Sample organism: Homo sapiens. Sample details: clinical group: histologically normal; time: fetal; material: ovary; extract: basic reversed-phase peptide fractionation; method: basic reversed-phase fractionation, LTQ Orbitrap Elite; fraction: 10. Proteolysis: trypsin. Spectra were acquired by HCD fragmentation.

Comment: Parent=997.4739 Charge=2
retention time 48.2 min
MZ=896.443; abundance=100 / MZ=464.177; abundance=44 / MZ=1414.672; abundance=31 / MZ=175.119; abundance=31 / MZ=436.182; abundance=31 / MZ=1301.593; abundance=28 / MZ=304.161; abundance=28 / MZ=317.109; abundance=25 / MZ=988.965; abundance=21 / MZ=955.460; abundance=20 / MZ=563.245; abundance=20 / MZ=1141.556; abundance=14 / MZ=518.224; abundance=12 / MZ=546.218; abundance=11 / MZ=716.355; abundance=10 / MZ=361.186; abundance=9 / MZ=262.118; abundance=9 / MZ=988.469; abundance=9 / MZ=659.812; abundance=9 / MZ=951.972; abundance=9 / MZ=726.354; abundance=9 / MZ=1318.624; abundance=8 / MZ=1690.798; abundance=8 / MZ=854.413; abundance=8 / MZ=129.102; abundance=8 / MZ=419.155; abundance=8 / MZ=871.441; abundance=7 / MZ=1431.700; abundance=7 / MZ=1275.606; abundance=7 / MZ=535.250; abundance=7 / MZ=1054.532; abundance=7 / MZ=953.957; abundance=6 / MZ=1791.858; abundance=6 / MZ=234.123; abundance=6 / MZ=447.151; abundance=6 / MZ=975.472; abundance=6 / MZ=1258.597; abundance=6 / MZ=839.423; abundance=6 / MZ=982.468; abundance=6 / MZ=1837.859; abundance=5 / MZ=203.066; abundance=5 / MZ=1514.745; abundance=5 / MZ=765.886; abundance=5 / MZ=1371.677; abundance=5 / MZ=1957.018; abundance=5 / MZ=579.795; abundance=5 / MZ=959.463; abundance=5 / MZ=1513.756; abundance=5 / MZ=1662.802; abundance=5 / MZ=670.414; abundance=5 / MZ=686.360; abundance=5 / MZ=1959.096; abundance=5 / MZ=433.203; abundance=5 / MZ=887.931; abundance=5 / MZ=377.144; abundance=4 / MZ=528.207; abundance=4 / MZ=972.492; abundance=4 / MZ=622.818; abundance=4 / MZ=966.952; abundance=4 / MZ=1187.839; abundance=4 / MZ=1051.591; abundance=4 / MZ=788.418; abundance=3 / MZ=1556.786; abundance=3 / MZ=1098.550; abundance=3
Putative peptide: SDNFVIC(+57.02)SVTGAGPREER (prob. 0.99)
Molecular formula: C82H132N26O30S; Monoisotopic mass: 1992.9323 Da; Precursor error: +0.5 ppm; Backbone bonds with an ion: 13 of 17; Protein match: Biorientation of chromosomes in cell division protein 1-like 1 (BOD1L1, Q8NFC6); Neutral mass: 1992.933 Da
Assignments:
MZ=896.443; abundance=100; ann=y16(2+) / MZ=464.177; abundance=44; ann=b4 / MZ=1414.672; abundance=31; ann=y13-NH3 / MZ=175.119; abundance=31; ann=y1 / MZ=436.182; abundance=31; ann=a4 / MZ=1301.593; abundance=28; ann=y12-NH3 / MZ=304.161; abundance=28; ann=y2 / MZ=317.109; abundance=25; ann=b3 / MZ=988.965; abundance=21; ann=precursor-NH3(2+) / MZ=955.460; abundance=20; ann=y9-NH3 / MZ=563.245; abundance=20; ann=b5 / MZ=1141.556; abundance=14; ann=y11-NH3 / MZ=518.224; abundance=12; ann=? / MZ=546.218; abundance=11; ann=b5-NH3 / MZ=716.355; abundance=10; ann=y13(2+) / MZ=361.186; abundance=9; ann=int NFV / MZ=262.118; abundance=9; ann=int NF / MZ=988.469; abundance=9; ann=precursor-H2O(2+) / MZ=659.812; abundance=9; ann=y12(2+) / MZ=951.972; abundance=9; ann=? / MZ=726.354; abundance=9; ann=y6-NH3 / MZ=1318.624; abundance=8; ann=y12 / MZ=1690.798; abundance=8; ann=b16 / MZ=854.413; abundance=8; ann=y8-NH3 / MZ=129.102; abundance=8; ann=? / MZ=419.155; abundance=8; ann=? / MZ=871.441; abundance=7; ann=y8 / MZ=1431.700; abundance=7; ann=y13 / MZ=1275.606; abundance=7; ann=? / MZ=535.250; abundance=7; ann=a5 / MZ=1054.532; abundance=7; ann=y10-NH3 / MZ=953.957; abundance=6; ann=y17(2+) / MZ=1791.858; abundance=6; ann=? / MZ=234.123; abundance=6; ann=int NF-CO / MZ=447.151; abundance=6; ann=b4-NH3 / MZ=975.472; abundance=6; ann=? / MZ=1258.597; abundance=6; ann=? / MZ=839.423; abundance=6; ann=y15(2+) / MZ=982.468; abundance=6; ann=? / MZ=1837.859; abundance=5; ann=? / MZ=203.066; abundance=5; ann=b2 / MZ=1514.745; abundance=5; ann=? / MZ=765.886; abundance=5; ann=y14(2+) / MZ=1371.677; abundance=5; ann=? / MZ=1957.018; abundance=5; ann=? / MZ=579.795; abundance=5; ann=y11(2+) / MZ=959.463; abundance=5; ann=? / MZ=1513.756; abundance=5; ann=y14-NH3 / MZ=1662.802; abundance=5; ann=? / MZ=670.414; abundance=5; ann=? / MZ=686.360; abundance=5; ann=y5 / MZ=1959.096; abundance=5; ann=? / MZ=433.203; abundance=5; ann=y3 / MZ=887.931; abundance=5; ann=y16-NH3(2+) / MZ=377.144; abundance=4; ann=int DNF / MZ=528.207; abundance=4; ann=? / MZ=972.492; abundance=4; ann=y9 / MZ=622.818; abundance=4; ann=? / MZ=966.952; abundance=4; ann=? / MZ=1187.839; abundance=4; ann=? / MZ=1051.591; abundance=4; ann=? / MZ=788.418; abundance=3; ann=? / MZ=1556.786; abundance=3; ann=? / MZ=1098.550; abundance=3; ann=?